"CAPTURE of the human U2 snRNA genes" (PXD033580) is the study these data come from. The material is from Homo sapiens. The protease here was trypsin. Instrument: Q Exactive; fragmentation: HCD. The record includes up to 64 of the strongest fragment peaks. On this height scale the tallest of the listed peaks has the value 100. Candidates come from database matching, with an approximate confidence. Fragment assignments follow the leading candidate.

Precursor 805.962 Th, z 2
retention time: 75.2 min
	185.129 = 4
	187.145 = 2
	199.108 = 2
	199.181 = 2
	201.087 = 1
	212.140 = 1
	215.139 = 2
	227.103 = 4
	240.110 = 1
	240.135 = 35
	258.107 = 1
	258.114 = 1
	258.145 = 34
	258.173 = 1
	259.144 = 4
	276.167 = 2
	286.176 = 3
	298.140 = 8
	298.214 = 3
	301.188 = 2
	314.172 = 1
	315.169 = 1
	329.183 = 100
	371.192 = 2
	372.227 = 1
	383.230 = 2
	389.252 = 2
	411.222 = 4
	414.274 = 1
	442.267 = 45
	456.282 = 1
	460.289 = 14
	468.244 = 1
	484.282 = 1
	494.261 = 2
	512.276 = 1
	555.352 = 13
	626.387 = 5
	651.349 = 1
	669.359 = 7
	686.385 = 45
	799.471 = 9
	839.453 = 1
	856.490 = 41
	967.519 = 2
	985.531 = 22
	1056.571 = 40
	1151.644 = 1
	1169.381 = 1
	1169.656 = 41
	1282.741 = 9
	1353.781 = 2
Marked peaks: internal IA 185.129 | internal LT-CO 187.145 | internal PE-CO 199.108 | internal AE 201.087 | internal LT 215.139 | internal PE 227.103 | b2-H2O 240.135 | b2 258.145 | y2-NH3 259.144 | y2 276.167 | internal ALT 286.176 | internal PEA 298.140 | internal IAI 298.214 | a3 301.188 | internal IAE 314.172 | b3 329.183 | internal IAEG 371.192 | y3-NH3 372.227 | y3 389.252 | internal IPEA 411.222 | a4 414.274 | b4 442.267 | y4 460.289 | internal PEALT 512.276 | b5 555.352 | b6 626.387 | y6-NH3 669.359 | y6 686.385 | y7 799.471 | y8 856.490 | y9-H2O 967.519 | y9 985.531 | y10 1056.571 | y11 1169.656 | y12 1282.741 | y13 1353.781
First choice: [+43.0058]-TIAIIAEGIPEALTR
Confidence in the match: 0.90
Monoisotopic mass: 1609.9039 Da; Matched intensity: 96%; Protein match: ATP-citrate synthase (ACLY, P53396)